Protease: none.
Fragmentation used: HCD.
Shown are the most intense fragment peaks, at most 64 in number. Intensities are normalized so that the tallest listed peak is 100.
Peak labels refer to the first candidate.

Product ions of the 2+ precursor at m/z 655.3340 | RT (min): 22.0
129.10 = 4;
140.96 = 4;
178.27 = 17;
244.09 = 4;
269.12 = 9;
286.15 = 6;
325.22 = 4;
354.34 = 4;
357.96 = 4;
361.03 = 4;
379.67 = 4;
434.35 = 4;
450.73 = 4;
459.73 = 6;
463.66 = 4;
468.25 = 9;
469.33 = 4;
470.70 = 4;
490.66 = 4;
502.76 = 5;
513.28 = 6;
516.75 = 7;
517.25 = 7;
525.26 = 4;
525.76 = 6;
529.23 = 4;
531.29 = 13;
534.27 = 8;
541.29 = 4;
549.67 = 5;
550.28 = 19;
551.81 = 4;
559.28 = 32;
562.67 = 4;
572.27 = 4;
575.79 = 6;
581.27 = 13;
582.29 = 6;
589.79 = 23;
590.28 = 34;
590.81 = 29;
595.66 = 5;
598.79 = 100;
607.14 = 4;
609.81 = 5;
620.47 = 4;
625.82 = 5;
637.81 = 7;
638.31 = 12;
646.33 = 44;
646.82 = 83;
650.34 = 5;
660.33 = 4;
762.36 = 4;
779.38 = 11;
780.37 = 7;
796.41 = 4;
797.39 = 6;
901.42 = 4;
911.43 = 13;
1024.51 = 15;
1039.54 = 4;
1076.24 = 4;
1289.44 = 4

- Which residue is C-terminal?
  L/I (leucine or isoleucine).

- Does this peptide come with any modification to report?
  No.

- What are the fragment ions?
  531.29 -> y4, 660.33 -> y5, 797.39 -> y6, 911.43 -> y7, 1024.51 -> y8, 590.81 -> y9^2, 286.15 -> b2, 513.28 -> b4, 650.34 -> b5, 779.38 -> b6, 468.25 -> b7^2, 525.26 -> b8^2, 589.79 -> b9^2, 780.37 -> y6-NH3, 582.29 -> y9-NH3^2, 269.12 -> b2-NH3, 459.73 -> b7-NH3^2, 516.75 -> b8-NH3^2, 581.27 -> b9-NH3^2, 646.33 -> precursor-H2O^2, 646.82 -> precursor-NH3^2, 244.09 -> internal NE, 529.23 -> internal ERNE

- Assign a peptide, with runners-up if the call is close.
  ERINHERNEL
Certainty: 0.99